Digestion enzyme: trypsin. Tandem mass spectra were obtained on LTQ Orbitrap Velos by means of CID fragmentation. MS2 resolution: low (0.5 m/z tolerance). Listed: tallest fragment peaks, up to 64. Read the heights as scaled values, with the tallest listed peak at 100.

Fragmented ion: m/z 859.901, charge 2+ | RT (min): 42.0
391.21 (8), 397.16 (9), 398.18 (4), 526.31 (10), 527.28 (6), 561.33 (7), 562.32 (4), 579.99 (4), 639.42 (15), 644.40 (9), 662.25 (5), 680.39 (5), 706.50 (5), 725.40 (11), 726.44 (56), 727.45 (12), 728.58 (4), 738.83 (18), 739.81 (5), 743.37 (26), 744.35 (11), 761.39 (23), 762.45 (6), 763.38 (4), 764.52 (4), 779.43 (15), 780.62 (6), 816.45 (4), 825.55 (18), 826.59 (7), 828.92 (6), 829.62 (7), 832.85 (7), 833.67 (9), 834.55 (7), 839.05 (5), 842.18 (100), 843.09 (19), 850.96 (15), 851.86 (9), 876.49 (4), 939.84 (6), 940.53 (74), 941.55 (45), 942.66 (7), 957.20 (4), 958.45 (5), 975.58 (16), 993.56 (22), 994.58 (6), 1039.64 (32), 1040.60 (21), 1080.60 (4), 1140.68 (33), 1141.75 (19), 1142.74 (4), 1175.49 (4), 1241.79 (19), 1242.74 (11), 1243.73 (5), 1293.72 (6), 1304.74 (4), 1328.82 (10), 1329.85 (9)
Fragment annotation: 940.53 [y8]; 726.44 [y6]; 941.55 [y8 iso1]; 1140.68 [y10]; 1039.64 [y9]; 761.39 [b8-18]; 993.56 [b10]; 1040.60 [y9 iso1]; 1141.75 [y10 iso1]; 1241.79 [y11]; 825.55 [y7]; 975.58 [b10-18]; 639.42 [y5]; 850.96 [precursor-18^2]; 779.43 [b8]; 727.45 [y6 iso1]; 1242.74 [y11 iso1]; 1328.82 [y12]; 526.31 [y4]; 1329.85 [y12 iso1]; 397.16 [y3]; 391.21 [b4]; 561.33 [b6-18]; 826.59 [y7 iso1]; 994.58 [b10 iso1]; 780.62 [b8 iso1]; 680.39 [b7]; 816.45 [y15^2]; 876.49 [b9-18]; 1304.74 [b13-18]; 1080.60 [b11]
Rank 1: SSDTSTTVDVSLESYK
Estimated confidence: 0.99
Not ruled out: none in contention
Mods: none
Chemical formula: C71H115N17O32
Monoisotopic mass: 1717.7894 Da
Matched intensity: 62%
Neutral mass: 1717.787 Da
Residues the ladder does not order: S2-T4, S14-K16